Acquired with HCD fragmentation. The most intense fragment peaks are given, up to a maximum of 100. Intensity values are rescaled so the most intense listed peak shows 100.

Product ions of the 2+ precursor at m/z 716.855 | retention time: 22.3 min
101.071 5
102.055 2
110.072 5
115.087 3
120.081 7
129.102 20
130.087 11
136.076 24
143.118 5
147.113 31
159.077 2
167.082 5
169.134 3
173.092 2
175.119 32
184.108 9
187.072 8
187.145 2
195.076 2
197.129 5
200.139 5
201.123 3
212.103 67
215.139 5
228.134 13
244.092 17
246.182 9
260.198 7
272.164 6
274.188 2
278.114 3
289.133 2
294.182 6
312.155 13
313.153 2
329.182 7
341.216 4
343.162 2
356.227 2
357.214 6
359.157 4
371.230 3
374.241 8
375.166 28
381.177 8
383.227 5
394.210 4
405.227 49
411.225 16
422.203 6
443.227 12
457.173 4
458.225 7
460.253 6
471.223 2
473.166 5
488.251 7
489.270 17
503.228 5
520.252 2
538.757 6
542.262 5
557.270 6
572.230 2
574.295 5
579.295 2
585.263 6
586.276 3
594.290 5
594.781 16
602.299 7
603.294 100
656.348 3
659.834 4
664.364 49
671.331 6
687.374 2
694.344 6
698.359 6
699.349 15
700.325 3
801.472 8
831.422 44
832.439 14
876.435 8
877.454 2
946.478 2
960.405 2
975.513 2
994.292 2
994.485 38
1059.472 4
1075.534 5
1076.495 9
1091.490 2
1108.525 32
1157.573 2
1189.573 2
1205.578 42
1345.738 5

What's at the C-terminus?
Lysine, symbol K.

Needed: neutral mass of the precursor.
The expression (m/z − 1.00728) × 2 evaluates to 1431.695 Da.

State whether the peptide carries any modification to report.
No.

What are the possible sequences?
- GGLPNYLNDDQVK: 99%

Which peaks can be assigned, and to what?
603.294 -> y10^2 | 212.103 -> int. PN | 831.422 -> y7 | 1205.578 -> y10 | 994.485 -> y8 | 1108.525 -> y9 | 147.113 -> y1 | 375.166 -> int. PNY | 136.076 -> immonium Y | 129.102 -> y1-H2O | 244.092 -> int. DQ | 489.270 -> y4 | 594.781 -> y10-NH3^2 | 228.134 -> b3 | 130.087 -> y1-NH3 | 184.108 -> int. PN-CO | 246.182 -> y2 | 374.241 -> y3 | 488.251 -> int. LPNY | 602.299 -> b6 | 698.359 -> b7-NH3 | 422.203 -> b5-NH3 | 585.263 -> b6-NH3 | 357.214 -> y3-NH3 | 200.139 -> a3 | 574.295 -> a6 | 594.290 -> y10-H2O^2 | 473.166 -> int. NDDQ | 101.071 -> immonium Q | 1059.472 -> b10 | 659.834 -> y11^2 | 700.325 -> y6-H2O | 278.114 -> int. NY | 586.276 -> y5-H2O | 356.227 -> y3-H2O | 343.162 -> int. LND | 1091.490 -> y9-NH3

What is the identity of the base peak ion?
Identity of m/z 603.294: y10^2 - the last 10 residues (PNYLNDDQVK), charge 2+.

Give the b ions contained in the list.
b3, b6 and b10.

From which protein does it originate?
Splicing factor U2AF 65 kDa subunit (U2AF2, P26368), residues 264 to 276.

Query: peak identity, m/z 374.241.
At m/z 374.241 the ion is y3, which denotes the last 3 residues (QVK), charge 1+.